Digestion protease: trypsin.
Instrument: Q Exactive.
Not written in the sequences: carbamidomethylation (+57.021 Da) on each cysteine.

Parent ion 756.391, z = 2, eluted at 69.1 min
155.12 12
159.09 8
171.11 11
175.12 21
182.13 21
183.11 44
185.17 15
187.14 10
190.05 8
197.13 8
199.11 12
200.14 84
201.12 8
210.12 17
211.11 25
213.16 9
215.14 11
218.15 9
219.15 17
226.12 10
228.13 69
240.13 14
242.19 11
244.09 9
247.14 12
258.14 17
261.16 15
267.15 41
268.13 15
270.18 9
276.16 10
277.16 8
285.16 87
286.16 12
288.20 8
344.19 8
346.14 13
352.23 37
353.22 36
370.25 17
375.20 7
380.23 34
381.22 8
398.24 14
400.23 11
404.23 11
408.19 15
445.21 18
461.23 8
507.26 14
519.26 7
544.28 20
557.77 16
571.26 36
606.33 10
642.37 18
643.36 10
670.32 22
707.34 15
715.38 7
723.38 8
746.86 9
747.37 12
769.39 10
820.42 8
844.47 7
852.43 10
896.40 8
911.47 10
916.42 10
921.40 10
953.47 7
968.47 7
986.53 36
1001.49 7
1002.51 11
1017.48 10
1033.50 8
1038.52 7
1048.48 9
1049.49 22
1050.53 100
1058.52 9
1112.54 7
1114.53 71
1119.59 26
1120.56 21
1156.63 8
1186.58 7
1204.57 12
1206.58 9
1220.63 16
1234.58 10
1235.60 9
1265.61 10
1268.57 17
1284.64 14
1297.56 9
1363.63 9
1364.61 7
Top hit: QVGIPTM(+15.99)VVYM(+15.99)NK (99%)
PTMs: oxidation on M7 and oxidation on M11; Calculated monoisotopic mass: 1510.7524 Da; Share of listed intensity explained: 51%; Cleavages seen: 10 of 12; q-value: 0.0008; Order not fixed by the main ion series: Q1-V2, N12-K13
Identified fragments: y2 = 261.16 | y3 = 408.19 | y4 = 571.26 | y5 = 670.32 | y6 = 769.39 | y7 = 916.42 | y8 = 1017.48 | y9 = 1114.53 | y9^2 = 557.77 | y11 = 1284.64 | b2 = 228.13 | b3 = 285.16 | b4 = 398.24 | y4-CH4SO = 507.26 | y5-CH4SO = 606.33 | y7-CH4SO = 852.43 | y8-CH4SO = 953.47 | y9-CH4SO = 1050.53 | y11-CH4SO = 1220.63 | b2-H2O = 210.12 | b2-NH3 = 211.11 | b3-H2O = 267.15 | b3-NH3 = 268.13 | b4-H2O = 380.23 | b4-NH3 = 381.22 | b11-NH3 = 1234.58 | a2 = 200.14 | a4 = 370.25 | int(VGI) = 270.18 | int(PTM(+15.99)) = 346.14 | int(PTM(+15.99)V) = 445.21 | int(PTM(+15.99)VV) = 544.28 | int(PTM(+15.99)VVY) = 707.34